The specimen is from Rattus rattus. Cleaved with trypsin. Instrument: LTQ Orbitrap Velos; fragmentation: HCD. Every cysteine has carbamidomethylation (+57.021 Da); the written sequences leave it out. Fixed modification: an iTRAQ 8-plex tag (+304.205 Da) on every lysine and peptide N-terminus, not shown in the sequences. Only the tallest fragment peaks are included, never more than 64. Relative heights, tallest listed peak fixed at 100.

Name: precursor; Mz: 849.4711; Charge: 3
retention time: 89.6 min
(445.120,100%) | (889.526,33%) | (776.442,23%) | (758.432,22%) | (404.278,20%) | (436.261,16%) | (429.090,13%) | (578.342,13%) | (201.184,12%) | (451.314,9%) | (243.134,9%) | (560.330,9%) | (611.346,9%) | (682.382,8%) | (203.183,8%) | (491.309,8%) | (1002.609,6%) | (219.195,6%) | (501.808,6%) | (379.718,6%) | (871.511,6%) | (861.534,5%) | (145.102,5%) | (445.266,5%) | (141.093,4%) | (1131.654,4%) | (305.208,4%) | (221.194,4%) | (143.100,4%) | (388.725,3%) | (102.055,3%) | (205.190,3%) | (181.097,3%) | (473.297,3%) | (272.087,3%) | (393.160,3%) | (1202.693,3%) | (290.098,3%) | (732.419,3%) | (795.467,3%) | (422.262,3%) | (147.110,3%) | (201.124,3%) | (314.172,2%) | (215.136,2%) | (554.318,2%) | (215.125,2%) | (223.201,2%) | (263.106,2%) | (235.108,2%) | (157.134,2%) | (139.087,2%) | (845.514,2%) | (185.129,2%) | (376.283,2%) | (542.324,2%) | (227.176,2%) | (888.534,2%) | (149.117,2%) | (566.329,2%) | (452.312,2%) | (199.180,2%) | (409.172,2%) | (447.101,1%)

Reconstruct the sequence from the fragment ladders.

For the precursor at m/z 849.4711 in charge state 3+, the neutral mass is 2545.391 Da.

The y-ion series, read from the C-terminus, with a start of 19.018 (water plus a proton):
y1 451.314: +432.296 = K(+304.21)
y2 611.346: +160.032 = C(+57.02)
y3 682.382: +71.036 = A
y4 795.467: +113.085 = L/I
The gap from the last y ion to the whole peptide (MH+) is 1750.93, which corresponds to residues left unassigned

We read the b series from the N-terminus, starting from a proton (1.007):
b1 404.278: +403.271 = V with the terminal +304.21
b2 491.309: +87.031 = S
b3 578.342: +87.033 = S
b5 776.442: +198.100 = a gap that could be P + T
b6 889.526: +113.084 = L/I
b7 1002.609: +113.083 = L/I
b8 1131.654: +129.045 = E
b9 1202.693: +71.039 = A

b 1202.693 plus y 795.467 differs from the neutral mass plus two protons by 549.25 = residues left unassigned

These steps get as far as VSS[198.100]LLEA[549.25]LACK, leaving the gaps open. Each L may be isoleucine.

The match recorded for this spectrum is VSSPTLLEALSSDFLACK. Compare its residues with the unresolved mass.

- PT: calculated 198.100, observed 198.100
- LSSDF: calculated 549.243, observed 549.25
The peptide's calculated mass is 2545.392 Da.

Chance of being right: 99%
Annotated peaks:
- immonium E, 102.06
- int(SSD-H2O), 272.09
- int(SSD), 290.10
- intact tag, 305.21
- int(LEA), 314.17
- a1, 376.28
- b1, 404.28
- y1, 451.31
- y1 isotope, 452.31
- b2-H2O, 473.30
- b2, 491.31
- int(PTLLE), 554.32
- b3-H2O, 560.33
- b3, 578.34
- y2, 611.35
- y3, 682.38
- b5-H2O, 758.43
- b5, 776.44
- y4, 795.47
- a6, 861.53
- b6-H2O, 871.51
- b6, 889.53
- b7, 1002.61
- b8, 1131.65
- b9, 1202.69